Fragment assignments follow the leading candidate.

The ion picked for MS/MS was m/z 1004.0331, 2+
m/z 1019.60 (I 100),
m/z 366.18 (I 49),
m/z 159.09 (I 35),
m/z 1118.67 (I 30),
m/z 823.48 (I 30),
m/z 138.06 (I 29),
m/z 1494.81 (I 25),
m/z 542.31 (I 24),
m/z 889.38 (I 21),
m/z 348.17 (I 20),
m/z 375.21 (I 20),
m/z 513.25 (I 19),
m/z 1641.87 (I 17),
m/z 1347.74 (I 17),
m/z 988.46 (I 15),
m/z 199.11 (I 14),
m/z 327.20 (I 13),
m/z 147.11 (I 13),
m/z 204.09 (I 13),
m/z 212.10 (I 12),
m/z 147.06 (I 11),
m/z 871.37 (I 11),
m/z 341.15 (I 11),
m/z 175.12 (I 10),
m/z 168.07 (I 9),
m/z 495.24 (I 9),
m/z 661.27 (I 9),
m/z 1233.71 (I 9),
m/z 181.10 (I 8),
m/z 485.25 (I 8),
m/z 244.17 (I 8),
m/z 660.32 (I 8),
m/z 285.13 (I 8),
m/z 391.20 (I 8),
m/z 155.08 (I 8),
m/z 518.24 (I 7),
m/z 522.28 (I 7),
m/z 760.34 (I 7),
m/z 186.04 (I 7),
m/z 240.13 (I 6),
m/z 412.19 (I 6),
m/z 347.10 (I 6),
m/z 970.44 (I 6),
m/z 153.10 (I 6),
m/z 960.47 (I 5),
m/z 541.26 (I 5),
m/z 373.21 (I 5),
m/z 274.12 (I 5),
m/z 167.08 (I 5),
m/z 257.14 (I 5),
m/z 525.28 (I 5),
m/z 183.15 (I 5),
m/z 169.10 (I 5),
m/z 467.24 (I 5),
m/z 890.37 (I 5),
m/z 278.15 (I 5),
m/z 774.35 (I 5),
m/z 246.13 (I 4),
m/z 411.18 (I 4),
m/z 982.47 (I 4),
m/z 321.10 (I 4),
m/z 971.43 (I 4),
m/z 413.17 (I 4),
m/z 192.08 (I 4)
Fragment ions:
y1	175.12
y6	542.31
y9	823.48
y11	1019.60
y12	1118.67
y14	1347.74
y15	1494.81
y16	1641.87
b3	366.18
b4	513.25
b5	660.32
b6	774.35
b7	889.38
b8	988.46
y6-NH3	525.28
b3-H2O	348.17
b4-H2O	495.24
b7-H2O	871.37
b8-H2O	970.44
b8-NH3	971.43
a4	485.25
PA internal	169.10
PAA internal	240.13
HF-CO internal	257.14
HF internal	285.13
Proposed peptides:
1) EVHFFNDVPVPAIPAAGAR 0.90
Mods: none
Calculated monoisotopic mass: 2006.0374 Da
Share of listed intensity explained: 57%
Bonds covered: 9 of 18
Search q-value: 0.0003
Protein's organism: Trichuris suis
Stretches of unproven order: E1-H3, P9-V10, P11-I13, P14-A18

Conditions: Biological source: Trichuris suis. The study characterises N-glycans of the porcine whipworm Trichuris suis and tests their recognition by lectins, C-reactive protein and infected pig sera using a natural glycan microarray. The deposited LC-MS/MS run is a proteomic identification of a selected SDS-PAGE gel band from worm material. Proteins were proteolysed with trypsin. The peptides were measured on Q Exactive.